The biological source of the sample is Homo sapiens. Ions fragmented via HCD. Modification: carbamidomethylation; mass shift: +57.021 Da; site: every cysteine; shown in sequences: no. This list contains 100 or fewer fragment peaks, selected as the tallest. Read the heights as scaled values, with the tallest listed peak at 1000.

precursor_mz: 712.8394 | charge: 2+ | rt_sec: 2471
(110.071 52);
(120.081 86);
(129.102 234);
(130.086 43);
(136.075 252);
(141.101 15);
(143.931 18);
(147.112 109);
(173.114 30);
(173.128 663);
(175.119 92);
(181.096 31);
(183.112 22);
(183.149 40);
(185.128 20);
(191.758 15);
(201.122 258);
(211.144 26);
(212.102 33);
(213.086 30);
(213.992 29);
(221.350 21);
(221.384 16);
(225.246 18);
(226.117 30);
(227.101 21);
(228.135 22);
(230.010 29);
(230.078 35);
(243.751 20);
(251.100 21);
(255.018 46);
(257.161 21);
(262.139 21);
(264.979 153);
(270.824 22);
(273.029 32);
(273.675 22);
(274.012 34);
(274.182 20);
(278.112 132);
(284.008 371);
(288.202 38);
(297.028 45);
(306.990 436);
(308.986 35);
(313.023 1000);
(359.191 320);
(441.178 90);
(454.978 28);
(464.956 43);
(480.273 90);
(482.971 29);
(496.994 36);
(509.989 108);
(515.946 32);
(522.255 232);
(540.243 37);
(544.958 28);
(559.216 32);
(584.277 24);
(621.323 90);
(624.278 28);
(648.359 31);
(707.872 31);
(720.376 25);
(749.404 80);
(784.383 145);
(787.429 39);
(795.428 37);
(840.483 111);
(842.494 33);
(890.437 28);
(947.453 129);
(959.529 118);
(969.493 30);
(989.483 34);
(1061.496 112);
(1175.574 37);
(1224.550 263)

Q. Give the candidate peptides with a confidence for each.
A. {"TVYNYYVYPDK": "99%"}

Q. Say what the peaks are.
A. y1+ +K = 147.112, y2+ +D = 262.139, y3+ +P = 359.191, y4+ +Y = 522.255, y5+ +V = 621.323, y6+ +Y = 784.383, y7+ +Y = 947.453, y8+ +N = 1061.496, y9+ +Y = 1224.550, b2+ +TV = 201.122, y1-H2O+ = 129.102, y1-NH3+ = 130.086, b2-H2O+ = 183.112, a2+ = 173.128, int. YNY = 441.178, int. VYNY = 540.243, imm Y = 136.075

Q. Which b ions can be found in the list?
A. b2.